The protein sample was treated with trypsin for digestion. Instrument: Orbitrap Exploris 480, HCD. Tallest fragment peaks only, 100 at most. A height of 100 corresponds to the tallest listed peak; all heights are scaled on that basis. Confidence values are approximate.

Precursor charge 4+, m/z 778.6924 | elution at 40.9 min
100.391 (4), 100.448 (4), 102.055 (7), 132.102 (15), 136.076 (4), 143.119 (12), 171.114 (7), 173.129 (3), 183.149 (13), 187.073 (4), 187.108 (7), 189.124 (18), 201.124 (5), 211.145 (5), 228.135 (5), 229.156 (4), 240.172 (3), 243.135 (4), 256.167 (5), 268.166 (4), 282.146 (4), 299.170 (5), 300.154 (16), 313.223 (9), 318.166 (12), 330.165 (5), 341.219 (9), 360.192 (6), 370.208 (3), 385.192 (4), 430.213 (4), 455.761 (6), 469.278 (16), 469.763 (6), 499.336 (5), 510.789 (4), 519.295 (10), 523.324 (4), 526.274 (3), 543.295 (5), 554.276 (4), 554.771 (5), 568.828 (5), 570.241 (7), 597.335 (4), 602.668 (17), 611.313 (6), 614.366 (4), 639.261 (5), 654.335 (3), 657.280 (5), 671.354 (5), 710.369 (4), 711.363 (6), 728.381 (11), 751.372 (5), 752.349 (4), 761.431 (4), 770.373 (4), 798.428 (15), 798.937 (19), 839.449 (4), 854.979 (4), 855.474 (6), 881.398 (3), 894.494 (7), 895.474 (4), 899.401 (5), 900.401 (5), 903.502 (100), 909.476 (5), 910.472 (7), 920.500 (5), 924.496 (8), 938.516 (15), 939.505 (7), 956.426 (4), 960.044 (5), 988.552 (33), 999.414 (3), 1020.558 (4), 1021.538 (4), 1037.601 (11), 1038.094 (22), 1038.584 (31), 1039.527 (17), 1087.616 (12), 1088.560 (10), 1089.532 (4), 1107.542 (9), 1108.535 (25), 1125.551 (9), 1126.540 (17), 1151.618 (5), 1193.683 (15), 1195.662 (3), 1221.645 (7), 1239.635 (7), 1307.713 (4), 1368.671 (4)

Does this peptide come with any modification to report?
None.

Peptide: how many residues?
Its length is 29 residues.

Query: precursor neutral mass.
It comes to 3110.740 Da, via (m/z − 1.00728) × 4.

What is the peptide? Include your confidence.
QMGLLQGPIVVGIPISATGKNIYFDRPVK (prob. 99%)

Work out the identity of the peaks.
499.34 is y4; 614.37 is y5; 761.43 is y6; 924.50 is y7; 519.30 is y8(2+); 1151.62 is y9; 798.43 is y14(2+); 854.98 is y15(2+); 903.50 is y16(2+); 602.67 is y16(3+); 960.04 is y17(2+); 988.55 is y18(2+); 1087.62 is y20(2+); 430.21 is b4; 543.30 is b5; 671.35 is b6; 728.38 is b7; 938.52 is b9; 1037.60 is b10; 1193.68 is b12; 1038.09 is b21(2+); 229.16 is y2-NH3; 597.34 is y5-NH3; 299.17 is y5-NH3(2+); 510.79 is y8-NH3(2+); 894.49 is y16-H2O(2+); 526.27 is b5-NH3; 654.34 is b6-NH3; 710.37 is b7-H2O; 711.36 is b7-NH3; 920.50 is b9-H2O; 1020.56 is b10-NH3; 143.12 is internal GL-CO; 171.11 is internal GL; 173.13 is internal IS-CO; 183.15 is internal PI-CO; 201.12 is internal IS; 211.15 is internal PI; 228.14 is internal NI; 256.17 is internal VVG; 268.17 is internal GPI; 136.08 is immonium Y; 798.94 is y14(2+) M+1; 855.47 is y15(2+) M+1

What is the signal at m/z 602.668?
For m/z 602.668, the assignment is y16(3+): the last 16 residues (PISATGKNIYFDRPVK), charge 3+.

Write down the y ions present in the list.
y4, y5, y6, y7, y8, y9, y14, y15, y16, y17, y18 and y20.

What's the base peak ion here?
m/z 903.502: y16(2+), the last 16 residues (PISATGKNIYFDRPVK), charge 2+.